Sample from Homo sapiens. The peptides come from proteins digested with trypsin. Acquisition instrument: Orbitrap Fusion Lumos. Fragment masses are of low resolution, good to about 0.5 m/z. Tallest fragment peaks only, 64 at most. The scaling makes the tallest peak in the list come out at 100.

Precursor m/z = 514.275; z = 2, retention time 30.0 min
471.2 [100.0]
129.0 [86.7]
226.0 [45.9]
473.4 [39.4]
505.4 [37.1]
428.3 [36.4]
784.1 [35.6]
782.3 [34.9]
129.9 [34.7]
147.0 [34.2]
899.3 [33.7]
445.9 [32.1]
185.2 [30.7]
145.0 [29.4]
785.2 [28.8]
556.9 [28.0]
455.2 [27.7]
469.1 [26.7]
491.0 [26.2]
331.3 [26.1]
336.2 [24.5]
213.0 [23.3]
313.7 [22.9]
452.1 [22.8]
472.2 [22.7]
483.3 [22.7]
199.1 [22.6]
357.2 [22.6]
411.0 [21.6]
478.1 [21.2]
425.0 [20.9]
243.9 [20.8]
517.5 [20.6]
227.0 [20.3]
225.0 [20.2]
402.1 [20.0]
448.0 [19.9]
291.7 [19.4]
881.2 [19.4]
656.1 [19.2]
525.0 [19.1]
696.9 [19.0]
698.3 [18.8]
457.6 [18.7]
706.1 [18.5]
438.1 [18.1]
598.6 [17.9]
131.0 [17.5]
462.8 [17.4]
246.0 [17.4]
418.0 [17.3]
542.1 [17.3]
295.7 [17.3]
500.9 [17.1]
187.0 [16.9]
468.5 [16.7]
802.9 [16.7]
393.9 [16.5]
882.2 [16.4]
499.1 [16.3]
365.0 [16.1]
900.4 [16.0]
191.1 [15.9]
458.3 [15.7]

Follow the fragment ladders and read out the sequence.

Taking the precursor at m/z 514.275 with its charge of 2+, we get a neutral mass of 1026.535 Da.

The y-ion series, read from the C-terminus, with a start of 19.018 (water plus a proton):
y1 147.0: +128.0 = K/Q
y2 246.0: +99.0 = V
y4 471.2: +225.2 = tentatively K/Q + P, order unknown
y ion 784.1: +312.9 = an unresolved gap
y ion 899.3: +115.2 = D
MH+ exceeds the last y ion by 128.2, corresponding to K/Q

b series from the N-terminal end, starting value H+ (1.007):
b2 243.9: +242.9 = tentatively D + K/Q, or E + N, or G + W, or R + S, order unknown
b3 331.3: +87.4 = S
b4 428.3: +97.0 = P
b ion 782.3: +354.0 = an unresolved gap
End of the b ladder to MH+ - H2O: 227.2 = tentatively A + R, or K/Q + V, or L/I + N, order unknown

From b 428.3, y 471.2 and the neutral mass: 129.1 = E

Reading, N- to C-terminus: (K/Q)DSPE{225.2}V(K/Q) (unresolved stretches are given as masses).

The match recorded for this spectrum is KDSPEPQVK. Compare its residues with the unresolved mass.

- PQ: calculated 225.111, observed 225.2
Whole peptide: calculated 1026.535 Da, measured 1026.535.

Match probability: 0.99
Peak identities:
129.0 y1-H2O
147.0 y1
226.0 b2-H2O
243.9 b2
246.0 y2
331.3 b3
411.0 b4-NH3
428.3 b4
471.2 y4
472.2 y4 13C
505.4 p-H2O++
782.3 b7
784.1 y7
899.3 y8
900.4 y8 13C